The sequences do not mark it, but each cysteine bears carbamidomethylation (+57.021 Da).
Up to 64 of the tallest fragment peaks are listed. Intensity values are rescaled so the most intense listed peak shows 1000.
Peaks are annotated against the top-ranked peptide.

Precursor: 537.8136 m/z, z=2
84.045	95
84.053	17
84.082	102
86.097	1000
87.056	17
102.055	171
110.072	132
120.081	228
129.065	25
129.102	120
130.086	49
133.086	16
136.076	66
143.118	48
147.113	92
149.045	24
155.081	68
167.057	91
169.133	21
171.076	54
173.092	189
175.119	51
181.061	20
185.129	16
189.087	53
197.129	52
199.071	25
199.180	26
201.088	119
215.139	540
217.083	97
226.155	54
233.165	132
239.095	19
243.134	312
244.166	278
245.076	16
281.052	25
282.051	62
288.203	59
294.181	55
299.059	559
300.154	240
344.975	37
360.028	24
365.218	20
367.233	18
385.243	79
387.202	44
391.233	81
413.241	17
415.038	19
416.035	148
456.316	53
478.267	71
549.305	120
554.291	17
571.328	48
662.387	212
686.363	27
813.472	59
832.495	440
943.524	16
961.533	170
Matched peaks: 147.113 (y1), 244.166 (y2), 391.233 (y3), 478.267 (y4), 549.305 (y5), 662.387 (y6), 832.495 (y8), 961.533 (y9), 243.134 (b2), 300.154 (b3), 413.241 (b4), 129.102 (y1-H2O), 130.086 (y1-NH3), 226.155 (y2-H2O), 943.524 (y9-H2O), 215.139 (a2), 385.243 (a4), 185.129 (internal-LA), 84.045 (imm. E-H2O), 84.082 (imm. K-NH3), 86.097 (imm. L/I), 102.055 (imm. E), 120.081 (imm. F)
Ranked matches:
  IEGLLASFPK - confident, 99%
Modified residues: none | Molecular formula: C51H83N11O14 | Monoisotopic mass: 1073.6121 Da | Error: +0.5 ppm | Intensity explained: 63% | Backbone bonds with an ion: 9 of 9 | Species: Verticillium dahliae

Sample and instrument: The sample derives from Verticillium dahliae JR2. Conditions of this sample: strain: JR2; material: mycelium; medium: simulated xylem medium; time: 2 days; extract: GFP pull-down eluate. Protease for the digest: trypsin. Measurements were performed with Q Exactive HF as the instrument. Processing: isotope clusters collapsed and converted to charge 1; other peaks left as measured.